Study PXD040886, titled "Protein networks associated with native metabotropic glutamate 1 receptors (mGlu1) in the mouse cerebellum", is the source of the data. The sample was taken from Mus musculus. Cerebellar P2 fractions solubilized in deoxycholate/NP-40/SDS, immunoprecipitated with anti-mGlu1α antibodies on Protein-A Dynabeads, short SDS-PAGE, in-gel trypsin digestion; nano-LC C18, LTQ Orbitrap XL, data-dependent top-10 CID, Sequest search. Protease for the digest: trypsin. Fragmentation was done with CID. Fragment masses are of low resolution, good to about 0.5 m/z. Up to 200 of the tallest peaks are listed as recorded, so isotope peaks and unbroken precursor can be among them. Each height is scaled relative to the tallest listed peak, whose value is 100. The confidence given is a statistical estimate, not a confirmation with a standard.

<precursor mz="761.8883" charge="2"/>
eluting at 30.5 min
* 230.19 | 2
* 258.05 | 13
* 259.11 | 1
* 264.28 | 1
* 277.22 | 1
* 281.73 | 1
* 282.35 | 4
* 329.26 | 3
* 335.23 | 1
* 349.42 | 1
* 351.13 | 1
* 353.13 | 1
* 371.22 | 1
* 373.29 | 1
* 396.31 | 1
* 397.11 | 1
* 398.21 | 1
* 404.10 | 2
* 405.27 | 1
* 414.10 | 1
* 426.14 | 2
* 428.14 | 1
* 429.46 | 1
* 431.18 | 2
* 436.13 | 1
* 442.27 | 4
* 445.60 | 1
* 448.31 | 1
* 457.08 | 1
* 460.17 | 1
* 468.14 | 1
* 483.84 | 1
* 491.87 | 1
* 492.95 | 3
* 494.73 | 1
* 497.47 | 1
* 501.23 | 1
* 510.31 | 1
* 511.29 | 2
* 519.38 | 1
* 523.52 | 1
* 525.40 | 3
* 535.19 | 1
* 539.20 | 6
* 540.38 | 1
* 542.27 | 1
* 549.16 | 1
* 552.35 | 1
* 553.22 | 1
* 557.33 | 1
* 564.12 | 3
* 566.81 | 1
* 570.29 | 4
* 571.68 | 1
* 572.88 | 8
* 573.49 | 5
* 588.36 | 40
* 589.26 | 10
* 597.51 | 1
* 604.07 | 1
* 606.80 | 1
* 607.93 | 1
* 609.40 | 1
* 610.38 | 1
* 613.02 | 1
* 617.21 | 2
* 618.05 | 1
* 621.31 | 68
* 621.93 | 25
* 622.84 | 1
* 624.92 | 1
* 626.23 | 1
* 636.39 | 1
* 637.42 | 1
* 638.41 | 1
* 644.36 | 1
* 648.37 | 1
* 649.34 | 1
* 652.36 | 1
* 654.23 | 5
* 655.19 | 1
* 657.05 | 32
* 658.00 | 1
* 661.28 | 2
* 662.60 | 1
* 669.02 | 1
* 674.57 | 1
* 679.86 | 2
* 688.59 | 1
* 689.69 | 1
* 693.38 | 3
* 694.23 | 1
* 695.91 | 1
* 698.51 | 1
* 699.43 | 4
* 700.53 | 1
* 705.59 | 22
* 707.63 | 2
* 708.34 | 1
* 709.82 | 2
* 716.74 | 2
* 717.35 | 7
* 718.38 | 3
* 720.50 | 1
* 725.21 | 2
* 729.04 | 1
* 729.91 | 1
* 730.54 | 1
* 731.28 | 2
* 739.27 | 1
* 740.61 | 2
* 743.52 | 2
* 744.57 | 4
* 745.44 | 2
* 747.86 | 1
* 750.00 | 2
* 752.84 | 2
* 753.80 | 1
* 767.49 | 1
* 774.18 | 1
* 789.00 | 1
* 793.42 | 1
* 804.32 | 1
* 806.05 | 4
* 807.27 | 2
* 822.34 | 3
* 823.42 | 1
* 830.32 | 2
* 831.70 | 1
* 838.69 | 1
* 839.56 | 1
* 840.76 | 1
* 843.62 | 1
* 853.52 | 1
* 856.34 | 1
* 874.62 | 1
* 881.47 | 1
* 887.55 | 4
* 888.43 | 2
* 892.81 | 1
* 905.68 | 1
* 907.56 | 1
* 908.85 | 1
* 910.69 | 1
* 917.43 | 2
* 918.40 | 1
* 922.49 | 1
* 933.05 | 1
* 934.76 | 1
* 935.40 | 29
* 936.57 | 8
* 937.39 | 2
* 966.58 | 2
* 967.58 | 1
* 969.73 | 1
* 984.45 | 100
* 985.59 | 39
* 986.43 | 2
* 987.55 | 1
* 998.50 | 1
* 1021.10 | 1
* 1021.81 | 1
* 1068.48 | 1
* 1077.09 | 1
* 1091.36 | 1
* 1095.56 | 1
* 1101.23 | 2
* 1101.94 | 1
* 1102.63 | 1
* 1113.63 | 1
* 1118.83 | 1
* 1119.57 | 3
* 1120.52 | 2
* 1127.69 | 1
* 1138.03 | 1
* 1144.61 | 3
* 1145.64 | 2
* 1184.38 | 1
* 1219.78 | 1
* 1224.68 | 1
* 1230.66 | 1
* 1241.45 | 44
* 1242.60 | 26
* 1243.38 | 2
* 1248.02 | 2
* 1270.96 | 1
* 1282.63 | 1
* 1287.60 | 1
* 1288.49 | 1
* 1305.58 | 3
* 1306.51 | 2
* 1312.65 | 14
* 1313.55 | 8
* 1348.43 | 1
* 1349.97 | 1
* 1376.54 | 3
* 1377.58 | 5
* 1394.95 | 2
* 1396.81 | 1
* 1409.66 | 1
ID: LPAPC[Carbamidomethyl]PGLEPSWAK (confident)
Precursor error: -1.9 ppm
Explained intensity: 69%
Protein's organism: Mus musculus
Peak annotations: [(404.10, "y_3"), (588.36, "y_5"), (717.35, "y_6"), (830.32, "y_7"), (887.55, "y_8"), (984.45, "y_9"), (492.95, "y_9 2+"), (1144.61, "y_10"), (572.88, "y_10 2+"), (1241.45, "y_11"), (621.31, "y_11 2+"), (1312.65, "y_12"), (657.05, "y_12 2+"), (705.59, "y_13 2+"), (539.20, "b_5"), (693.38, "b_7"), (935.40, "b_9"), (1119.57, "b_11"), (1305.58, "b_12"), (1376.54, "b_13"), (570.29, "y_5-H2O"), (699.43, "y_6-H2O"), (917.43, "b_9-H2O"), (752.84, "precursor-H2O 2+"), (405.27, "y_3 M+1"), (540.38, "b_5 M+1"), (589.26, "y_5 M+1"), (694.23, "b_7 M+1"), (700.53, "y_6-H2O M+1"), (718.38, "y_6 M+1"), (888.43, "y_8 M+1"), (918.40, "b_9-H2O M+1"), (936.57, "b_9 M+1"), (985.59, "y_9 M+1"), (1120.52, "b_11 M+1"), (1145.64, "y_10 M+1"), (1242.60, "y_11 M+1"), (1306.51, "b_12 M+1"), (1313.55, "y_12 M+1")]